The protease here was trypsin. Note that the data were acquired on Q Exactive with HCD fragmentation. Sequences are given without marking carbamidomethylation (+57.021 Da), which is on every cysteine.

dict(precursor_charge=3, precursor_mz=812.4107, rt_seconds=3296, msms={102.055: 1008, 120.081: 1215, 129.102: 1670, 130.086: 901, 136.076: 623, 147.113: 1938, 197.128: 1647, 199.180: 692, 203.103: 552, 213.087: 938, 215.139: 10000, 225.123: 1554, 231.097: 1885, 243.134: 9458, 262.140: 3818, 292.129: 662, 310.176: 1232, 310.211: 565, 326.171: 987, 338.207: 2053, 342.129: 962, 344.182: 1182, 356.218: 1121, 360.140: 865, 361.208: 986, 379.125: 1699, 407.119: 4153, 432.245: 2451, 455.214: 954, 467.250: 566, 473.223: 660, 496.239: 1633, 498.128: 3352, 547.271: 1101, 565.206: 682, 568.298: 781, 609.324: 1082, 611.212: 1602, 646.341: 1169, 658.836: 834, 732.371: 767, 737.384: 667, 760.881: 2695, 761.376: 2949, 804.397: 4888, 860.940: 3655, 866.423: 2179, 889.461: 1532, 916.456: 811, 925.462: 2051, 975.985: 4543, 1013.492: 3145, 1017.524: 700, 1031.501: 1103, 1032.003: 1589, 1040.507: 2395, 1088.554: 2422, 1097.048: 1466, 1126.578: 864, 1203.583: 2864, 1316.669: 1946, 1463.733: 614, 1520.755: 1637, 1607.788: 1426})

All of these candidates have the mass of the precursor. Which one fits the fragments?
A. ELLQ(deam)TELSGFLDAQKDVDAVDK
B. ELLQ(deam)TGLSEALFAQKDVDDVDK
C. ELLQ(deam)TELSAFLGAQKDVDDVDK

Best fit: A
Compare the matched b and y ions: 25 for A, 11 for B and 14 for C.

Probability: 99%
Peak identities: 102.055 (a1); 120.081 (Imm-F); 129.102 (y1-H2O); 130.086 (y1-NH3); 147.113 (y1); 203.103 (Q(deam)T-CO internal); 213.087 (Q(deam)T-H2O internal); 215.139 (a2); 225.123 (b2-H2O); 231.097 (Q(deam)T internal); 243.134 (b2); 262.140 (y2); 292.129 (SGF internal); 338.207 (b3-H2O); 342.129 (Q(deam)TE-H2O internal); 344.182 (y3-NH3); 356.218 (b3); 360.140 (Q(deam)TE internal); 361.208 (y3); 432.245 (y4); 467.250 (b4-H2O); 473.223 (LQ(deam)TE internal); 547.271 (y5); 568.298 (b5-H2O); 646.341 (y6); 658.836 (y12++); 732.371 (y13++); 760.881 (y14++); 804.397 (y15++); 860.940 (y16++); 889.461 (y8); 916.456 (y17-H2O++); 925.462 (y17++); 975.985 (y18++); 1017.524 (y9); 1031.501 (y19-H2O++); 1032.003 (y19-H2O++ M+1); 1040.507 (y19++); 1088.554 (y10); 1097.048 (y20++); 1203.583 (y11); 1316.669 (y12); 1463.733 (y13); 1520.755 (y14); 1607.788 (y15)